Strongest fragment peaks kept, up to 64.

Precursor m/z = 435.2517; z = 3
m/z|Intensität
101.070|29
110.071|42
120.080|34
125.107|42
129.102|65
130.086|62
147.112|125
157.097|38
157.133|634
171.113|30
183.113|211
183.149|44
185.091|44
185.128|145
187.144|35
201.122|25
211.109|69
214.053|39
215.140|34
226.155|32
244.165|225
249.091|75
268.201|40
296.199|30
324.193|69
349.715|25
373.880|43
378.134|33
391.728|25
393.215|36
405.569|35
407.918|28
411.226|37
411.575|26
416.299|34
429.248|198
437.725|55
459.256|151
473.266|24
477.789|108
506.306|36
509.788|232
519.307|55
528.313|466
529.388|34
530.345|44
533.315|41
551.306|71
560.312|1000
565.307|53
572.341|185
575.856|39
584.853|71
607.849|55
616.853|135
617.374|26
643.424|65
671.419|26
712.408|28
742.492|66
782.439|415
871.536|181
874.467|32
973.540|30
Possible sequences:
1) ALTM[Oxidation]EVIRQVK (prob. 99%)
Modifications: oxidation on M4; Error: +0.2 ppm; Intensity explained: 61%; Source protein: NF-kappa-B inhibitor alpha (NFKBIA, P25963); Protein positions: 88-98; Measured neutral mass: 1302.733 Da
Assignments: 101.070 imm. Q | 129.102 y1-H2O | 130.086 y1-NH3 | 147.112 y1 | 157.133 a2 | 185.128 b2 | 187.144 internal-LT-CO | 215.140 internal-LT | 249.091 internal-TM[Oxidation] | 378.134 internal-TM[Oxidation]E | 411.575 y10 3+ | 429.248 precursor-H2O 3+ | 477.789 y8-CH4SO 2+ | 509.788 y8 2+ | 528.313 y9-CH4SO 2+ | 530.345 y4 | 551.306 y9-H2O 2+ | 560.312 y9 2+ | 584.853 y10-CH4SO 2+ | 607.849 y10-H2O 2+ | 616.853 y10 2+ | 643.424 y5 | 742.492 y6 | 871.536 y7

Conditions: Origin (species): Homo sapiens. The digesting enzyme was trypsin. Fragmentation | HCD.